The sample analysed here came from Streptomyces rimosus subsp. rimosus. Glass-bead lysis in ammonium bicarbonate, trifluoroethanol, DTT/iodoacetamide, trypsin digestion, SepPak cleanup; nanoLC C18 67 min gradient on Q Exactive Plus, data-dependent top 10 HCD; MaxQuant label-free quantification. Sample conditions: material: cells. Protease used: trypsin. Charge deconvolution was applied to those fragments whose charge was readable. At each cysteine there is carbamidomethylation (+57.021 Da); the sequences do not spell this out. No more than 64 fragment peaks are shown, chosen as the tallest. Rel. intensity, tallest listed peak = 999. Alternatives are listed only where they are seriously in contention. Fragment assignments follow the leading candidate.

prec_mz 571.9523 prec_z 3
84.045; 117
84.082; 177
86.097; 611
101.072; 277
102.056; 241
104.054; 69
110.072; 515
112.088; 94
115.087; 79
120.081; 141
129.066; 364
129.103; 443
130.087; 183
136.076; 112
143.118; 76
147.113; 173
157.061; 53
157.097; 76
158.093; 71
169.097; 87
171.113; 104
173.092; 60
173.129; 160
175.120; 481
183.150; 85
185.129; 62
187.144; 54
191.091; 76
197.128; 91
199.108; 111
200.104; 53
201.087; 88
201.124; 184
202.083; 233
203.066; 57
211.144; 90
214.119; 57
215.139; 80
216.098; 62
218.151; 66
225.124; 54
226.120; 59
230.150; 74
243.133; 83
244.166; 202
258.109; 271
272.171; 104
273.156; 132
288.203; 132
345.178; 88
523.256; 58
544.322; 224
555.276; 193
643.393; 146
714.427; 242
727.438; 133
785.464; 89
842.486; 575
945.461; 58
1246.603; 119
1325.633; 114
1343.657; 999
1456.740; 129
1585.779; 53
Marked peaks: y11 1343.657, immonium L/I 86.097, y1 175.120, b2 129.066, a2 101.072, b3 258.109, immonium E 102.056, y12 1456.740, y10 1246.603, immonium E-H2O 84.045, immonium R-NH3 112.088, y1-NH3 158.093, y13 1585.779
Top candidate: GAELPTEEEIAENRR, very likely, 90%
Formula: C70H116N22O28 | Calculated monoisotopic mass: 1712.8329 Da | Backbone bonds with an ion: 5 of 14 | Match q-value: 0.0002 | Protein match: Ribosomal RNA small subunit methyltransferase H (rsmH, A0ABY3Z894) | Organism: Streptomyces rimosus